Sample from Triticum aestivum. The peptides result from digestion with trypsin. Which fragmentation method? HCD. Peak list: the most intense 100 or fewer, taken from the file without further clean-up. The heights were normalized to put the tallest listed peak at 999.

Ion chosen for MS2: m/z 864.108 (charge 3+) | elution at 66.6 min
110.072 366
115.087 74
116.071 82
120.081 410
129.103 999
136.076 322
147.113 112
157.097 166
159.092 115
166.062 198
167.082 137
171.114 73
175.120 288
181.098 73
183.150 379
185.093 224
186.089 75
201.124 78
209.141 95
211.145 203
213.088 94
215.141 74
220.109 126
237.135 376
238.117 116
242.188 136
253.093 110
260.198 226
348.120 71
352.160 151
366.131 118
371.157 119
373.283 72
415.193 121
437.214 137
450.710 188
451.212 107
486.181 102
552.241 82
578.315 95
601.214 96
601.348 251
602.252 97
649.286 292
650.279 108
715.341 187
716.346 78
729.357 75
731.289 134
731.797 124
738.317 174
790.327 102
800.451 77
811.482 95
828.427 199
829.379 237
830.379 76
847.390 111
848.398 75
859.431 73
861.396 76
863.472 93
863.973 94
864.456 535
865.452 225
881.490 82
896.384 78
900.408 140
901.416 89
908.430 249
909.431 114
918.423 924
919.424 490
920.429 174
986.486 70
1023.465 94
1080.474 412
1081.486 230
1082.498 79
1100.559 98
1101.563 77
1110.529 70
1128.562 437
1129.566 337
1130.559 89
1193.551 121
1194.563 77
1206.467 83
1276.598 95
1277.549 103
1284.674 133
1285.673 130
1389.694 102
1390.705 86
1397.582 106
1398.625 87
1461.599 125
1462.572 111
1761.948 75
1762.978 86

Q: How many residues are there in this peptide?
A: 22 amino acid residues.

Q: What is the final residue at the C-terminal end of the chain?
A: It is arginine (R).

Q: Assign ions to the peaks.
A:
| m/z | ion |
|---|---|
| 175.12 | y1 +R |
| 437.21 | y3 +FD |
| 552.24 | y4 +D |
| 738.32 | y5 +W |
| 908.43 | y7 +GI |
| 1023.47 | y8 +D |
| 1080.47 | y9 +G |
| 1193.55 | y10 +L |
| 601.35 | b5 |
| 811.48 | b7 +PL |
| 578.32 | b10++ +SQE |
| 1284.67 | b11 +E |
| 986.49 | y17-H2O++ |
| 881.49 | b8-NH3 |
| 120.08 | Imm-F |
| 159.09 | Imm-W |
| 909.43 | y7 13C |
| 1081.49 | y9 13C |
| 1082.50 | y9 13C2 |
| 1194.56 | y10 13C |
| 1285.67 | b11 13C |

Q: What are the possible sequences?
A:
- FRPSIPLSQEELLGDGIWDFDR | good, 90%